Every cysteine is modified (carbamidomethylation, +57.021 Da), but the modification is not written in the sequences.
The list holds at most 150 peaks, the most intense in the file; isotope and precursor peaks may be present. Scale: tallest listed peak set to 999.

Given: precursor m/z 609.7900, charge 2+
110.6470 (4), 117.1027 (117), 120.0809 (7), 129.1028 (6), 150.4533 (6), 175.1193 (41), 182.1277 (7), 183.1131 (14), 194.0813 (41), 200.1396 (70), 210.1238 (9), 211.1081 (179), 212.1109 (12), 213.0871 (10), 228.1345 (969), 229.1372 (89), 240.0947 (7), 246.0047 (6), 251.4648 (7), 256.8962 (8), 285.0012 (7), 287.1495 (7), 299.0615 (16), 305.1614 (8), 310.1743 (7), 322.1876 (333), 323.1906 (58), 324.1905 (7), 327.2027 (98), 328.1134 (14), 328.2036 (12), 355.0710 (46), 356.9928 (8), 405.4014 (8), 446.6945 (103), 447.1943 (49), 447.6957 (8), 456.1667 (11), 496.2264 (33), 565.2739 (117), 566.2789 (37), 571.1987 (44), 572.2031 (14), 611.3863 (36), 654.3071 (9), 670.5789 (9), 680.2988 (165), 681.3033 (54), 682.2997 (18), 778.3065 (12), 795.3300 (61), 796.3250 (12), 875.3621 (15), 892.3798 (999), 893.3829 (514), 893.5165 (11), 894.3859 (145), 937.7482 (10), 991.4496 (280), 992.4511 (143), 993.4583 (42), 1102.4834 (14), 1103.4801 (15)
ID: VQVPDDQDFR
Match confidence: 99%
Alternatives: nothing close
Formula: C52H79N15O19
Monoisotopic mass: 1217.5677 Da
Mass error: -1.8 ppm
Share of listed intensity explained: 92%
Cleavages seen: 7 of 9
Protein: START domain-containing protein 10 (STARD10, Q9Y365)
Location: 22-31
Neutral mass: 1217.565 Da
Order not shown by the fragments: V1-Q2, Q7-D8
Peak annotations: y7 at 892.3798; b2 at 228.1345; y7 13C at 893.3829; y2 at 322.1876; y8 at 991.4496; b2-NH3 at 211.1081; y5 at 680.2988; y7 13C2 at 894.3859; y8 13C at 992.4511; y4 at 565.2739; y7++ at 446.6945; b3 at 327.2027; b2 13C at 229.1372; a2 at 200.1396; y6 at 795.3300; y2 13C at 323.1906; y5 13C at 681.3033; y7++ 13C at 447.1943; int PDDQD at 571.1987; y8 13C2 at 993.4583; y1 at 175.1193; y4 13C at 566.2789; y8++ at 496.2264; y9-NH3 13C at 1103.4801; y7-NH3 at 875.3621; int PDD at 328.1134; int PDDQD 13C at 572.2031; y9-NH3 at 1102.4834; y6-NH3 at 778.3065; b3 13C at 328.2036; b2-NH3 13C at 212.1109; int PD at 213.0871; b2-H2O at 210.1238; b6 at 654.3071; y7++ 13C2 at 447.6957; y2-NH3 at 305.1614; b3-NH3 at 310.1743; y2 13C2 at 324.1905; imm. F at 120.0809

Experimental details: Species: Homo sapiens. The fragments were produced by HCD.